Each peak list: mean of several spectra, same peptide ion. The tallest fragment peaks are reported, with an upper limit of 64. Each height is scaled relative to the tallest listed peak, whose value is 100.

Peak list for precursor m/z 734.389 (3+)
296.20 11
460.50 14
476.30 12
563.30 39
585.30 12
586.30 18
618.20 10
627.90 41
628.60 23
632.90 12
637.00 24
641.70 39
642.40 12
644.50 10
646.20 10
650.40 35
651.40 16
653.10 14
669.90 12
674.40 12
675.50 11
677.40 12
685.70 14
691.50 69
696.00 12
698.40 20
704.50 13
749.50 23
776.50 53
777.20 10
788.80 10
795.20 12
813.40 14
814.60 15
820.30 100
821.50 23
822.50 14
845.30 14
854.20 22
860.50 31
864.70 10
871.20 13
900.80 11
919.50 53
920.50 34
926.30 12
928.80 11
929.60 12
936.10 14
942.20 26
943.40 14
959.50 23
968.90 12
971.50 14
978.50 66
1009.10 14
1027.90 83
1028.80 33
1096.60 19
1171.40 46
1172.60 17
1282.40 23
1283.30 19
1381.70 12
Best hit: APTITTLDEPGWVAVSSMVVK, 99%
Modifications: none | Elemental formula: C99H161N23O31S | Calculated mass: 2200.1450 Da | Share of listed intensity explained: 50% | Bond coverage: 13 of 20 | Protein match: ATP phosphoribosyltransferase (his1, P40373) | Location: 262-282 | Residues whose order the peaks leave open: A1-T6, E9-G11
Peaks accounted for:
460.50: y9^2
476.30: y4
563.30: y5
585.30: b6
632.90: b12-H2O^2
641.70: b12^2
650.40: y6
651.40: y6 13C
691.50: b13^2
698.40: b7
749.50: y7
776.50: b15^2
813.40: b8
820.30: y8 or b16^2
919.50: y9
920.50: y9 13C
928.80: b18^2
978.50: b19^2
1027.90: b20^2
1096.60: b11
1381.70: b13

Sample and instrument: The sample material stems from Schizosaccharomyces pombe. Ions fragmented via CID. Low-resolution MS/MS; allow 0.5 m/z on fragment masses.